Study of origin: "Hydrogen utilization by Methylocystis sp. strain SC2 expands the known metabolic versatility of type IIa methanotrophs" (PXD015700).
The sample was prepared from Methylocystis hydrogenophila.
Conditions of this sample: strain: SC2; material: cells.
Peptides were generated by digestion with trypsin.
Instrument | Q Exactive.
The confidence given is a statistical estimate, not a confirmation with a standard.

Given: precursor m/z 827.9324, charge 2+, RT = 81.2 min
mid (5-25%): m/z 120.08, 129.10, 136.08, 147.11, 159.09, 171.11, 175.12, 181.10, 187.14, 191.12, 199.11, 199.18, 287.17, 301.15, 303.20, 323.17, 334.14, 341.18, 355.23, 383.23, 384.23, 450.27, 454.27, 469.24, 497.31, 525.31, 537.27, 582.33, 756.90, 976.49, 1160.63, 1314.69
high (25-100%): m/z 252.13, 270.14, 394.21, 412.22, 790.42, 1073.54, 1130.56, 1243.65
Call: AAPTAIGPGEPGWFGVK
ID confidence: 99%
Modified residues: none; Matched intensity: 86%; Bond coverage: 10 of 16; Protein match: GTP pyrophosphokinase rsh (EHO51_11535, A0A3G8M5R5); Measured neutral mass: 1653.850 Da; Order taken from the database: P3-T4, G9-E10, P11-W13, G15-V16
Assigned peaks: 120.08 Imm-F, 129.10 y1-H2O, 147.11 y1, 159.09 Imm-W, 171.11 int(IG), 181.10 int(PT-H2O), 199.11 int(PT), 252.13 int(APT-H2O), 270.14 int(APT), 303.20 y3, 323.17 b4-H2O, 341.18 b4, 383.23 int(PTAI), 384.23 a5, 394.21 b5-H2O, 412.22 b5, 450.27 y4, 497.31 a6, 525.31 b6, 537.27 y10 2+, 582.33 b7, 756.90 y15 2+, 790.42 y7, 976.49 y9, 1073.54 y10, 1130.56 y11, 1243.65 y12, 1314.69 y13